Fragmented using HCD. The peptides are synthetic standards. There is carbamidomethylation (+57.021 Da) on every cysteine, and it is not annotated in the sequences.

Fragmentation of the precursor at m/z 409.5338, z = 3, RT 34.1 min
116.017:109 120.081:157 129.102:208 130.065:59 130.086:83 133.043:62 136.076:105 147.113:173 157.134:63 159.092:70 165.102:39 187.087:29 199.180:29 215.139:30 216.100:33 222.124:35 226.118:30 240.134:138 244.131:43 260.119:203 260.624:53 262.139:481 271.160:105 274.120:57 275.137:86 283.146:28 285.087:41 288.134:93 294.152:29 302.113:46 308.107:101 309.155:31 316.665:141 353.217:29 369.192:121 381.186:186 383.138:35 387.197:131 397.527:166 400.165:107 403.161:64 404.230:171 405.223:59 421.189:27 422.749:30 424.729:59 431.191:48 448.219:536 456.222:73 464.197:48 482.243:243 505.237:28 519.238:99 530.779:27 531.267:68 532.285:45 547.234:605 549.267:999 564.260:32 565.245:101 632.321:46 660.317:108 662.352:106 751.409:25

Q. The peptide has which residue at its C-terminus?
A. K = lysine.

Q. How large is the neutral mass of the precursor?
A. It is 1225.580 Da, since (m/z − 1.00728) × 3 gives that value.

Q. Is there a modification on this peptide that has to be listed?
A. The answer is no.

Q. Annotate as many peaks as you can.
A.
  147.113 y1 +K
  262.139 y2 +D
  448.219 y3 +W
  549.267 y4 +T
  275.137 y4 2+
  662.352 y5 +I
  565.245 b4
  129.102 y1-H2O
  130.086 y1-NH3
  244.131 y2-H2O
  431.191 y3-NH3
  216.100 y3-NH3 2+
  240.134 b2-H2O
  547.234 b4-H2O
  274.120 b4-H2O 2+
  660.317 b5-H2O
  381.186 b6-H2O 2+
  215.139 internal IT
  288.134 internal TW
  302.113 internal WD
  308.107 internal FC
  403.161 internal TWD
  421.189 internal FCI
  120.081 Imm-F
  133.043 Imm-C(cam)
  159.092 Imm-W

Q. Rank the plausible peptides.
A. EKFCITWDK
Probability: 99%

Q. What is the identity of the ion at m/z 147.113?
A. The peak at m/z 147.113 is assigned to y1, which represents the last residue (K), charge 1+.